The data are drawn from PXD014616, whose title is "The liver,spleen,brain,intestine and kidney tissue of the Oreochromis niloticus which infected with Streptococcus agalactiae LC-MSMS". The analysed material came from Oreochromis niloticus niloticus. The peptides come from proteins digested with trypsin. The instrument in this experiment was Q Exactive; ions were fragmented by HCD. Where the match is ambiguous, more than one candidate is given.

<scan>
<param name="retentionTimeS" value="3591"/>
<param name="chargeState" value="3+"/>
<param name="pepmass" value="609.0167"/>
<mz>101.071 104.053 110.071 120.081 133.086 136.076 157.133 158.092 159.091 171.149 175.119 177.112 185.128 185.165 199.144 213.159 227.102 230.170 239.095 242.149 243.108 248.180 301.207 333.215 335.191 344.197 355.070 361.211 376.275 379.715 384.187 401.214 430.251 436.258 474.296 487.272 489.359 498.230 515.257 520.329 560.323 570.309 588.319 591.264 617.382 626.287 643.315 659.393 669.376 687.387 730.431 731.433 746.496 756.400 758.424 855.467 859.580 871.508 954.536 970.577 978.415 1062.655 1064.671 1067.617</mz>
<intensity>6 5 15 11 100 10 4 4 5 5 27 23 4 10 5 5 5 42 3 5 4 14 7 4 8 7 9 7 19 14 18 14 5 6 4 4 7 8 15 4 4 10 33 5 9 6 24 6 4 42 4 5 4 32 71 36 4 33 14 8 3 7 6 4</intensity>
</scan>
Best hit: [TMT6plex]-AEGTVALVVIQNPER (prob. 99%)
Molecular formula: C77[13C]4H138N21[15N]O25
Calculated monoisotopic mass: 1824.0308 Da
Cleavages seen: 13 of 14
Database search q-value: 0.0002
Protein's organism: Oreochromis niloticus
Precursor neutral mass: 1824.028 Da
Residues the ladder does not order: P13-E14
Fragment assignments: 101.071 imm(Q) | 157.133 internal-AL-CO | 158.092 y1-NH3 | 171.149 internal-VV-CO | 175.119 y1 | 185.128 internal-AL | 185.165 internal-LV-CO | 199.144 internal-VV | 213.159 internal-LV | 227.102 internal-PE | 230.170 whole tag | 242.149 internal-IQ | 243.108 internal-QN | 301.207 b1 | 384.187 y3-NH3 | 401.214 y3 | 430.251 b2 | 487.272 b3 | 498.230 y4-NH3 | 515.257 y4 | 560.323 a4 | 570.309 b4-H2O | 588.319 b4 | 626.287 y5-NH3 | 643.315 y5 | 659.393 a5 | 669.376 b5-H2O | 687.387 b5 | 730.431 a6 | 756.400 y6 | 758.424 b6 | 855.467 y7 | 871.508 b7 | 954.536 y8 | 970.577 b8 | 1067.617 y9